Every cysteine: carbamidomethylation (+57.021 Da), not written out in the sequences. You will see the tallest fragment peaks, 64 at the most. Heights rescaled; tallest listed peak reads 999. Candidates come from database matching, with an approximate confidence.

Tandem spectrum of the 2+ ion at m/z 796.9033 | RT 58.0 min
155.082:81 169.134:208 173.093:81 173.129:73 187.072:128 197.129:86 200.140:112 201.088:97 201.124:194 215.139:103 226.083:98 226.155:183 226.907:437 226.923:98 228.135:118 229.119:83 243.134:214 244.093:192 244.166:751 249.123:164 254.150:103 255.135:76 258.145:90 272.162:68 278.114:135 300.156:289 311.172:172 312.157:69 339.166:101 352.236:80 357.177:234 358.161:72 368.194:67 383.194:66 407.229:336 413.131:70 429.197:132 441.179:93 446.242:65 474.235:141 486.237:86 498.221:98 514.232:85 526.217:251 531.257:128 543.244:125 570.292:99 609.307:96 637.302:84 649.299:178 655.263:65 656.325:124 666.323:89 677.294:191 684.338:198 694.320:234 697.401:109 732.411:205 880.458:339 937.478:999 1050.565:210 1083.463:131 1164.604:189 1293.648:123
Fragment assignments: y8 = 937.478, y2 = 244.166, y7 = 880.458, y3 = 407.229, b3 = 300.156, b5-NH3 = 526.217, int(IEN) = 357.177, int(IE) = 243.134, y9 = 1050.565, int(PV-CO) = 169.134, y5 = 684.338, int(DI-CO) = 201.124, int(EN) = 244.093, y10 = 1164.604, y2-H2O = 226.155, int(PVN) = 311.172, int(PVNY) = 474.235, int(NY) = 278.114, b4 = 429.197, b2 = 187.072, b5 = 543.244, b6 = 656.325, y11 = 1293.648, int(NL) = 228.135, int(NL-CO) = 200.140, int(GPV) = 254.150, int(IE-CO) = 215.139, int(IEN-H2O) = 339.166, y4 = 570.292, int(EN-H2O) = 226.083, int(NYY) = 441.179, int(PV) = 197.129, int(PVNYY) = 637.302, int(DI) = 229.119, int(GP) = 155.082, int(DIE) = 358.161, a3 = 272.162, int(GPVN) = 368.194
Proposed sequence: ADIENLGPVNYYPK
Conf.: 0.99
Elemental formula: C73H109N17O23; Calculated mass: 1591.7882 Da; Explained intensity: 70%; Cleavages seen: 10 of 13; Termini: one end was not made by the enzyme

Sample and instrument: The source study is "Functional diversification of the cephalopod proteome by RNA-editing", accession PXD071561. The specimen is from Doryteuthis pealeii. Enzyme: trypsin. Fragmentation was carried out by HCD, with Orbitrap Exploris 480 as the instrument.